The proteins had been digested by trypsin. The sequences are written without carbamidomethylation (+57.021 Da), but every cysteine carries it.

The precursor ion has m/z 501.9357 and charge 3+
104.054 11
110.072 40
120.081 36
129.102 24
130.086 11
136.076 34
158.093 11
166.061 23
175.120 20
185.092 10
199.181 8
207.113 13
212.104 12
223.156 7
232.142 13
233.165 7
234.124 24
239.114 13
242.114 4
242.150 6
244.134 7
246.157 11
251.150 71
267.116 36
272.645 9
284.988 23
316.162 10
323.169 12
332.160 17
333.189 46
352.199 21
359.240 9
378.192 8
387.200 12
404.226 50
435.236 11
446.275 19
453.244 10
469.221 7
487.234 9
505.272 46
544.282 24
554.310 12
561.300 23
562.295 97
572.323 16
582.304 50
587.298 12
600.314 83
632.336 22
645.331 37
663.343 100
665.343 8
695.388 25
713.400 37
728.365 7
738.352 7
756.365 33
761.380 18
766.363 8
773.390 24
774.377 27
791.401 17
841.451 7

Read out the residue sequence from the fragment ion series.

Neutral precursor mass: 1502.785 Da, from m/z 501.9357 at charge 3+.

Reading from the C-terminal end, the y series starts at water plus a proton (19.018):
y1 175.120: +156.102 = R
y2 232.142: +57.022 = G
y3 333.189: +101.047 = T
y4 404.226: +71.037 = A
y5 505.272: +101.046 = T
y6 562.295: +57.023 = G
y7 663.343: +101.048 = T
y8 791.401: +128.058 = Q
Subtract the last y ion from the whole peptide (MH+): 712.39 = a gap (residues unknown)

b series | from N-terminus | start H+ (1.007):
b2 251.150: +250.143 = tentatively H + L/I, order unknown
b3 352.199: +101.049 = T
b4 453.244: +101.045 = T
b5 600.314: +147.070 = F
b6 713.400: +113.086 = L/I
b7 841.451: +128.051 = Q

Putting the steps together: <250.143>TTFLQTGTATGR. This is not a full sequence. L stands for leucine or isoleucine, which have the same mass.

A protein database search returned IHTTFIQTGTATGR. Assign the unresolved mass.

IH accounts for the 250.143 gap (calc. 250.143).
Total: 1502.784 Da calculated, 1502.785 Da from the precursor.

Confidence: 99%
Fragment matches: imm(H) at 110.072; imm(F) at 120.081; y1-NH3 at 158.093; y1 at 175.120; a2 at 223.156; y2 at 232.142; int(HT) at 239.114; int(IQ) at 242.150; y5-H2O++ at 244.134; b2 at 251.150; y6-H2O++ at 272.645; y3-NH3 at 316.162; y7-H2O++ at 323.169; y3 at 333.189; b3 at 352.199; y4-NH3 at 387.200; y4 at 404.226; b4-H2O at 435.236; b4 at 453.244; int(HTTF) at 487.234; y5 at 505.272; y6-H2O at 544.282; y6 at 562.295; a5 at 572.323; b5-H2O at 582.304; b5 at 600.314; y7-H2O at 645.331; y7 at 663.343; b13++ at 665.343; b6-H2O at 695.388; b6 at 713.400; y8-H2O at 773.390; y8-NH3 at 774.377; y8 at 791.401; b7 at 841.451